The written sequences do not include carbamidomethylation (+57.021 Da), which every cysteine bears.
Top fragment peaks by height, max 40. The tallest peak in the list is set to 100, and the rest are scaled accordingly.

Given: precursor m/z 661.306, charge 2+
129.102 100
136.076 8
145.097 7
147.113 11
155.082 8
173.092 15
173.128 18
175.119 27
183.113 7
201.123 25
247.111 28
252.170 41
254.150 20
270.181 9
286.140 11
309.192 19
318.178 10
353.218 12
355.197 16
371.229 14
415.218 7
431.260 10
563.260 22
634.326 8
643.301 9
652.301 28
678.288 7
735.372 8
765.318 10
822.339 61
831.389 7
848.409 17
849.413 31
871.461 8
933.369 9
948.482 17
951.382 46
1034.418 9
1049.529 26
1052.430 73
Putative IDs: {"(+27.99)-LKTEGSDLCDR": "70%", "LK(+27.99)TEGSDLCDR": "20%"}
Positional isomers that this scan does not fully resolve.
Protein match: Dolichyl-diphosphooligosaccharide--protein glycosyltransferase subunit 1 (Rpn1, Q91YQ5); Protein's organism: Mus musculus
Peak annotations for the leading candidate: 1052.430 y9; 822.339 y7; 951.382 y8; 252.170 b2-H2O; 652.301 prec-H2O^2; 175.119 y1; 563.260 y4; 371.229 b3; 353.218 b3-H2O; 765.318 y6; 933.369 y8-H2O; 1034.418 y9-H2O; 270.181 b2; 678.288 y5

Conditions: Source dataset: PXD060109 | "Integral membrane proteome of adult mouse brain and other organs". The sample derives from Mus musculus. Sample details: genotype: wild type; material: spleen; extract: integral membrane fraction (carbonate-extracted); time: adult. Peptides were generated by digestion with trypsin.